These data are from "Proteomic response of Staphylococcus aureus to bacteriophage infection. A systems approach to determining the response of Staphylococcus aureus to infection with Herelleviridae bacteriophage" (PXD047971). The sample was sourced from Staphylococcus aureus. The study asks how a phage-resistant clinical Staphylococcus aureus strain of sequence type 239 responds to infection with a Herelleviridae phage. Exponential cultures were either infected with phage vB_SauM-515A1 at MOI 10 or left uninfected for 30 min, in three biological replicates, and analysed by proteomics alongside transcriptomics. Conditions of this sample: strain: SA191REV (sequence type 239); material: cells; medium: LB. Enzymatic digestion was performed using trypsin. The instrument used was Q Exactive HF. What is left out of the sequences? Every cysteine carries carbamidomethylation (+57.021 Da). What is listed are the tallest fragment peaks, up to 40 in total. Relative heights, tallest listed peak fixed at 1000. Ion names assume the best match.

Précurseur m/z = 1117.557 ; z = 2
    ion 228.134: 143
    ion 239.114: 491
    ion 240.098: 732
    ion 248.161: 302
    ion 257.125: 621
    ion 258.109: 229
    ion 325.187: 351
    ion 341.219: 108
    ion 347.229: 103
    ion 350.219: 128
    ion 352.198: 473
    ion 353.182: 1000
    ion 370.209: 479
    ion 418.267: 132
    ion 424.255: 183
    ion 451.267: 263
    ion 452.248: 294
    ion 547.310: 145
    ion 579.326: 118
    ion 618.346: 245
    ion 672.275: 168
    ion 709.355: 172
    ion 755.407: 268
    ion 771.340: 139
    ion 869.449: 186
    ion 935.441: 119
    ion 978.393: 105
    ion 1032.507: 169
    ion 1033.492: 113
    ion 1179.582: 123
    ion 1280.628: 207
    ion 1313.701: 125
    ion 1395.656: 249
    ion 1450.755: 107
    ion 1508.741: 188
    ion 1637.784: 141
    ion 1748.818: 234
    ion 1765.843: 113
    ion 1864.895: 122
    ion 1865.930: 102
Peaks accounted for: y2 +TK (248.161), y3 +V (347.229), y4 +A (418.267), y5 +E (547.310), y6 +A (618.346), y7 +H (755.407), y8 +N (869.449), y9 +Y (1032.507), y10 +F (1179.582), y11 +T (1280.628), y12 +D (1395.656), y13 +L (1508.741), y14 +E (1637.784), y15 +Q (1765.843), y16 +V (1864.895), b2 +QQ (257.125), b3 +L (370.209), y15-NH3 (1748.818), b2-H2O (239.114), b2-NH3 (240.098), b3-H2O (352.198), b3-NH3 (353.182), b4-H2O (451.267), b4-NH3 (452.248), b5-H2O (579.326), b6-NH3 (709.355), b16-H2O++ (935.441), internal VQ (228.134), internal QE (258.109), internal QLV (341.219)
First choice: QQLVQELDTFYNHAEAVTK (confidence 99%)
Modified residues: none | Formula: C99H152N26O33 | Backbone bonds with an ion: 16 of 18 | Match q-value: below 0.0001 | Residues the ladder does not order: T18-K19